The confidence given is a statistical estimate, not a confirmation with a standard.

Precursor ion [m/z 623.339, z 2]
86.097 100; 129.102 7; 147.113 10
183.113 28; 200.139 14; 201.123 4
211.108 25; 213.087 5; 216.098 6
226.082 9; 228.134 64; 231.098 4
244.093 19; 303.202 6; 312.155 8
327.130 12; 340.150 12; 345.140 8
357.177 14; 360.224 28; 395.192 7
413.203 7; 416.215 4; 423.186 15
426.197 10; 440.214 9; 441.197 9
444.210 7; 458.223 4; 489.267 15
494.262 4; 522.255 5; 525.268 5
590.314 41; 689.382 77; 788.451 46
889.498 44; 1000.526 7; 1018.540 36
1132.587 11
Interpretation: LNETVVTEGGVK
Confidence: almost certain, 99%
Modifications: none | Share of listed intensity explained: 91% | Backbone bonds with an ion: 10 of 11 | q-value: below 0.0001 | Organism: Caulobacter vibrioides | Measured neutral mass: 1244.663 Da
Fragment assignments: imm(L/I) at 86.097, y7 at 689.382, b2 at 228.134, y8 at 788.451, y9 at 889.498, y6 at 590.314, y10 at 1018.540, int(TV-H2O) at 183.113, y4 at 360.224, b2-NH3 at 211.108, int(NE) at 244.093, y5 at 489.267, a2 at 200.139, b3 at 357.177, int(NET-H2O) at 327.130, b3-NH3 at 340.150, y11 at 1132.587, y1 at 147.113, int(NE-H2O) at 226.082, b4-H2O at 440.214, b4-NH3 at 441.197, int(NET) at 345.140, y10-H2O at 1000.526, int(NETV) at 444.210, y1-H2O at 129.102, int(NE-CO) at 216.098, y3 at 303.202, int(ET-H2O) at 213.087, b4 at 458.223, int(TV) at 201.123, int(ET) at 231.098

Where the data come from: The sample was obtained from Caulobacter vibrioides. Sample details: strain: NA1000 derivative; material: cells; extract: anti-FLAG co-immunoprecipitation after formaldehyde crosslinking. The peptides come from proteins digested with trypsin. Setup: Q Exactive Plus, HCD.